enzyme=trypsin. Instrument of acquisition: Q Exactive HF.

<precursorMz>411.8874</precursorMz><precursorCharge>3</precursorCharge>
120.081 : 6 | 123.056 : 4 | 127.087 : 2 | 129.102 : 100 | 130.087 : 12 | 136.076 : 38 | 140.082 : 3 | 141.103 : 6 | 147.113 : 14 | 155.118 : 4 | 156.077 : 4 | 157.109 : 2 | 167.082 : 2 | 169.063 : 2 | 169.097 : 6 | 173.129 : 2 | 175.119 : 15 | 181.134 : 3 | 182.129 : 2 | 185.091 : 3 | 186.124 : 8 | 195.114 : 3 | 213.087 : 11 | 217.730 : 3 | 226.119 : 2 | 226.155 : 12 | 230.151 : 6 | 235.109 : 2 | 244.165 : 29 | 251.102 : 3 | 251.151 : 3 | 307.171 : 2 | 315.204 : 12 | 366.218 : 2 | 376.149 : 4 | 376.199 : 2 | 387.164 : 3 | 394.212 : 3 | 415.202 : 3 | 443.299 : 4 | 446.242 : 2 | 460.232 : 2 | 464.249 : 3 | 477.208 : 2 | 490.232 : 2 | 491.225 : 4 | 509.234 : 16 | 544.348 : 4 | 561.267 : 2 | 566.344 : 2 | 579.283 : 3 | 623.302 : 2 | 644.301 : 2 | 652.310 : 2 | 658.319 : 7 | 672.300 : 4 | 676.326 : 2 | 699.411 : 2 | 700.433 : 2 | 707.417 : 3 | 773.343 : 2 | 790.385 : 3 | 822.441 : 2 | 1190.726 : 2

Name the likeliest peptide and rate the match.
EGKPDYTKAPK (0.99)

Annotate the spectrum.
129.102: y1-18 | 130.087: y1-17 | 136.076: Y immonium | 147.113: y1 | 169.063: b2-18 | 226.155: y2-18 | 244.165: y2 | 307.171: y8^3+ | 315.204: y3 | 376.149: internal PDY | 394.212: b4-18 | 443.299: y4 | 460.232: b8^2+ | 464.249: internal YTKA | 509.234: b5-18 | 544.348: y5 | 672.300: b6-18 | 707.417: y6 | 773.343: b7-18 | 822.441: y7